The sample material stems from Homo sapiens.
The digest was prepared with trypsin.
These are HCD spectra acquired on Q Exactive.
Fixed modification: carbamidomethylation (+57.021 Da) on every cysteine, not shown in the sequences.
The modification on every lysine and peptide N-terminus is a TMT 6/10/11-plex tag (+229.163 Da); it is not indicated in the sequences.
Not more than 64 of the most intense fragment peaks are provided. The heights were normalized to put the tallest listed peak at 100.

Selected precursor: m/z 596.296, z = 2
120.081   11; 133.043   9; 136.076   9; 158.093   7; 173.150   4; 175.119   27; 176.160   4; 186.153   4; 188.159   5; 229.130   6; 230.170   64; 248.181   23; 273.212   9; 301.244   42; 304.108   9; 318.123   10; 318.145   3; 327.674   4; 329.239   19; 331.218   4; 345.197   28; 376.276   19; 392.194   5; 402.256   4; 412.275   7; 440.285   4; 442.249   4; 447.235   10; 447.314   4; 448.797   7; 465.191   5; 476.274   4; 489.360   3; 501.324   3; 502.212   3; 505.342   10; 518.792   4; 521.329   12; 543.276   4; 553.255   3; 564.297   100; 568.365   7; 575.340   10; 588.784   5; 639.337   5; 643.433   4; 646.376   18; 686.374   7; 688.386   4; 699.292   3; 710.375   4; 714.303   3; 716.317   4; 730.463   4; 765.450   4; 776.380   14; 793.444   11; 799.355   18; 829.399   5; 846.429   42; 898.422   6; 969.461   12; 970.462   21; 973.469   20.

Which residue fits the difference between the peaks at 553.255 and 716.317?
Delta = 163.062; match: tyrosine (Y) (residue mass 163.063).

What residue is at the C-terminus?
R (arginine).

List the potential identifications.
VM[Oxidation]YAFCR
Conf.: very high
Runners-up: n/a

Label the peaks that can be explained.
120.081 → imm(F)
133.043 → imm(C(cam))
136.076 → imm(Y)
158.093 → y1-NH3
175.119 → y1
230.170 → tag ion
301.244 → a1
318.123 → y2-NH3
329.239 → b1
412.275 → b2-CH4SO
465.191 → y3-NH3
476.274 → b2
553.255 → y4
564.297 → precursor-CH4SO^2
575.340 → b3-CH4SO
639.337 → b3
646.376 → b4-CH4SO
699.292 → y5-NH3
710.375 → b4
716.317 → y5
793.444 → b5-CH4SO
799.355 → y6-CH4SO